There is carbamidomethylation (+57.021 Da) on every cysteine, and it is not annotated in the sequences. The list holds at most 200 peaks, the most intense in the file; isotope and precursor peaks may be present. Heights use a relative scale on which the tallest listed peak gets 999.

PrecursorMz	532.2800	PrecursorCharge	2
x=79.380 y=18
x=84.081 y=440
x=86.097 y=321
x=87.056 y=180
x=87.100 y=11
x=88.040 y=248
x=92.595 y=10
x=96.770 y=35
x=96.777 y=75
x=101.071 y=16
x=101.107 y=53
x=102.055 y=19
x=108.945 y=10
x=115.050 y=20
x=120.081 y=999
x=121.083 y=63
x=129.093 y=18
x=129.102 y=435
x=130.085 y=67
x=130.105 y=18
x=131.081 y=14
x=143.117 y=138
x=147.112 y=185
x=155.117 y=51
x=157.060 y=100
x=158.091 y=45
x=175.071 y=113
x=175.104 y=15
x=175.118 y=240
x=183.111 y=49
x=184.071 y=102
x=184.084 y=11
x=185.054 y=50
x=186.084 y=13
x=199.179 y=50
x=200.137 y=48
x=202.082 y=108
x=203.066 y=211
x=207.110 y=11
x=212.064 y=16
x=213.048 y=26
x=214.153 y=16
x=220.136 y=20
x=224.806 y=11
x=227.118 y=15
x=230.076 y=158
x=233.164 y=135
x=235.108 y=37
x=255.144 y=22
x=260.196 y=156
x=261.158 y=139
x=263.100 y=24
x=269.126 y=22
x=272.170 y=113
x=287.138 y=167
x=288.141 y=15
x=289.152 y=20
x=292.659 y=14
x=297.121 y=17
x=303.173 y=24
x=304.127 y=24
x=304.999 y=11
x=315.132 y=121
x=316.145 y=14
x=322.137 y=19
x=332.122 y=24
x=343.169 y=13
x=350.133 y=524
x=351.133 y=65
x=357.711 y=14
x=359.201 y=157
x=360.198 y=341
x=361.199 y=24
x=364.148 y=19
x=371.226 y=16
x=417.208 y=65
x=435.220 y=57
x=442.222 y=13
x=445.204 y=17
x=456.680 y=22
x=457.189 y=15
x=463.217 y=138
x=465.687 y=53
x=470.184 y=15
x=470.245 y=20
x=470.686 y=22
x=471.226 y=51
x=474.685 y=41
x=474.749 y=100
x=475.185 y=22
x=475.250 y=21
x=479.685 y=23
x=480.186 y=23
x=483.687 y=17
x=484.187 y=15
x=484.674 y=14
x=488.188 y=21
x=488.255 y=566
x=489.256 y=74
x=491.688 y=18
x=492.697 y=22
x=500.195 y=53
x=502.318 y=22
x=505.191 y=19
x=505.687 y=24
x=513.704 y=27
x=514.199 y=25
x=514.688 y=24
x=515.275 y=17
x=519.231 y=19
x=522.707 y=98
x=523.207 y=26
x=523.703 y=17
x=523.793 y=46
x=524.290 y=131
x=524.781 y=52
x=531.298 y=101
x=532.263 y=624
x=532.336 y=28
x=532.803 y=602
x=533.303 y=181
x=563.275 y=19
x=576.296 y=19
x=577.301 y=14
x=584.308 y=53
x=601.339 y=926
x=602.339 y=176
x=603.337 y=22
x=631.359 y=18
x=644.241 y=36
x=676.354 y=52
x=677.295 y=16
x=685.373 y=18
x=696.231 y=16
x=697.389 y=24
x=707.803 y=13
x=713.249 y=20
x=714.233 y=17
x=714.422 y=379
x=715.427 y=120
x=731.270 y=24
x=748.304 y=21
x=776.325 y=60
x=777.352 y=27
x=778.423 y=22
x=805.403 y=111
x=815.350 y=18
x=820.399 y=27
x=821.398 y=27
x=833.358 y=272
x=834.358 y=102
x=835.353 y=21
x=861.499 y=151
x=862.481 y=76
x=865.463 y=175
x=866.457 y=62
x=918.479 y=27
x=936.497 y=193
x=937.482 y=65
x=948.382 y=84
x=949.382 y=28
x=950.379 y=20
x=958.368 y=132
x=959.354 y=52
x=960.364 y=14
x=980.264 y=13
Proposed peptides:
#1 SDFLLQGQR (secure)
PTMs: none
Formula: C46H74N14O15
Monoisotopic mass: 1062.5458 Da
Bond coverage: 7 of 8
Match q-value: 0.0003
Measured neutral mass: 1062.545 Da
Ions assigned: 86.097 (imm L/I), 87.100 (imm L/I isotope), 88.040 (imm D), 101.071 (imm Q), 120.081 (imm F), 121.083 (imm F isotope), 158.091 (y1-NH3), 175.071 (a2), 175.118 (y1), 185.054 (b2-H2O), 203.066 (b2), 233.164 (int. FL-CO), 235.108 (int. DF-CO), 261.158 (int. FL), 263.100 (int. DF), 292.659 (y5-NH3(2+)), 303.173 (y2), 322.137 (a3), 332.122 (b3-H2O), 343.169 (y3-NH3), 350.133 (b3), 351.133 (b3 isotope), 357.711 (y6(2+)), 360.198 (y3), 361.199 (y3 isotope), 435.220 (a4), 445.204 (b4-H2O), 463.217 (b4), 470.245 (y4-H2O), 471.226 (y4-NH3), 488.255 (y4), 489.256 (y4 isotope), 576.296 (b5), 577.301 (b5 isotope), 584.308 (y5-NH3), 601.339 (y5), 602.339 (y5 isotope), 697.389 (y6-NH3), 714.422 (y6), 715.427 (y6 isotope)
Probable co-eluting peptide: KASFEIELK, 2+, precursor 532.80. Ions: 147.112 (y1), 200.137 (b2), 260.196 (y2), 502.318 (y4), 563.275 (b5), 631.359 (y5), 805.403 (b7), 865.463 (y7), 936.497 (y8)

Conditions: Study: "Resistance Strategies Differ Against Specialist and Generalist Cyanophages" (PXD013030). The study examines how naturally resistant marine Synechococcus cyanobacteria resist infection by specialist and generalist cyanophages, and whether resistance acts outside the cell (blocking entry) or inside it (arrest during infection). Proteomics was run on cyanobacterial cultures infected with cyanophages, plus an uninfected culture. Sample details: organism: Synechococcus; treatment: cyanophage infection. Digest: trypsin. The mass spectrometer used was Q Exactive, with HCD as the fragmentation method.